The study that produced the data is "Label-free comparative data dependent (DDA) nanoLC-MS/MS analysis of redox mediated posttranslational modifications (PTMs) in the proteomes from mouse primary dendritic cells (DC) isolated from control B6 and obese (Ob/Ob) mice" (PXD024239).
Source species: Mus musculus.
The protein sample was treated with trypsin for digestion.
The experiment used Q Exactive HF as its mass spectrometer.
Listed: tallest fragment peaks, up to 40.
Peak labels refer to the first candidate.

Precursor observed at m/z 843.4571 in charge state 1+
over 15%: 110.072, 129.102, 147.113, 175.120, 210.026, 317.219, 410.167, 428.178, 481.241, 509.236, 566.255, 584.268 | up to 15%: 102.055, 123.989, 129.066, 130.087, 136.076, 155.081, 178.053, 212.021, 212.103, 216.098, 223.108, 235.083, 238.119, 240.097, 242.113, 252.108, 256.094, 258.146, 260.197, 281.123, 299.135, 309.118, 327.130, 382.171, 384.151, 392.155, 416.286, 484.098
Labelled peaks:
147.11,y1 +K
260.20,y2 +L
317.22,y3 +G
416.29,y4 +V
256.09,b3 +[-17.0265]-QGS
327.13,b4 +A
428.18,b5 +T
584.27,b7 +VG
129.10,y1-H2O
309.12,b4-H2O
410.17,b5-H2O
509.24,b6-H2O
566.26,b7-H2O
299.14,a4
216.10,int(GSA)
258.15,int(TVG)
Best hit: [-17.0265]-QGSATVGLK
Conf.: 99%
Competing matches: none found
Molecular formula: C36H62N10O13 | Theoretical neutral mass: 842.4498 Da | Intensity explained: 55% | Bonds covered: 6 of 8 | Protein match: Proteasome subunit alpha type-1 (Psma1, Q9R1P4) | Location: 31-39 | Protein's organism: Mus musculus | Measured neutral mass: 842.450 Da